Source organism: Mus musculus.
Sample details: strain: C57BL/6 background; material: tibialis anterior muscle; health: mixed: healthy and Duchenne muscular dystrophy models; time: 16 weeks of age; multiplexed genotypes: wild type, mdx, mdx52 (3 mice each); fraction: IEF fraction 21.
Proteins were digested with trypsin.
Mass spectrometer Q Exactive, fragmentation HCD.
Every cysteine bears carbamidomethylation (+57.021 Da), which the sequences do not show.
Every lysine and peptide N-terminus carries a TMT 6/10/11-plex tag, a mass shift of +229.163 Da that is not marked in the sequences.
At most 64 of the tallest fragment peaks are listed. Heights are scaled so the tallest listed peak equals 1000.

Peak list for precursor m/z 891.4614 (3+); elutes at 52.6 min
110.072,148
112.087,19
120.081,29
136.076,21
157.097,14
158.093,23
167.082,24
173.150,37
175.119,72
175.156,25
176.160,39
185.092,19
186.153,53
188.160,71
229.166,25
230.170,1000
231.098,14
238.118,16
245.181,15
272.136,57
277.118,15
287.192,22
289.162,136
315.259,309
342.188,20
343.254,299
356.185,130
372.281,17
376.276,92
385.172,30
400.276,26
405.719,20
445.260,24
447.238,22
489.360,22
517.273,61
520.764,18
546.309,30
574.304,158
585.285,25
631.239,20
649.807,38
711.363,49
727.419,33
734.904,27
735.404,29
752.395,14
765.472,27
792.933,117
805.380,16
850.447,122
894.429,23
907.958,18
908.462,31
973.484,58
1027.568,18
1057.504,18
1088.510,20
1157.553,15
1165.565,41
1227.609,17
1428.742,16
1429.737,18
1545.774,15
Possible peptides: {"IPSAEMN[+0.9840]DKGLYTFEVENR": 0.99}
Modified residues: deamidation on N7; Theoretical neutral mass: 2671.3569 Da; Protein match: Titin (Ttn, A2ASS6); Protein positions: 7592-7610; Organism: Mus musculus
Labelled peaks: 230.170 (whole tag) | 315.259 (a1) | 343.254 (b1) | 289.162 (y2) | 850.447 (y12^2+) | 792.933 (y11^2+) | 175.119 (y1) | 517.273 (y4) | 973.484 (b7) | 272.136 (y2-17) | 1165.565 (y18^2+) | 727.419 (b5) | 908.462 (y13^2+ isotope) | 385.172 (internal PSAE) | 120.081 (immonium F) | 158.093 (y1-17) | 894.429 (y7) | 136.076 (immonium Y) | 631.239 (internal PSAEMN[+0.9840]) | 1088.510 (b8) | 112.087 (immonium R-17) | 1057.504 (y8) | 907.958 (y13^2+) | 1429.737 (b9-17 isotope) | 1227.609 (y10) | 1428.742 (b9-17)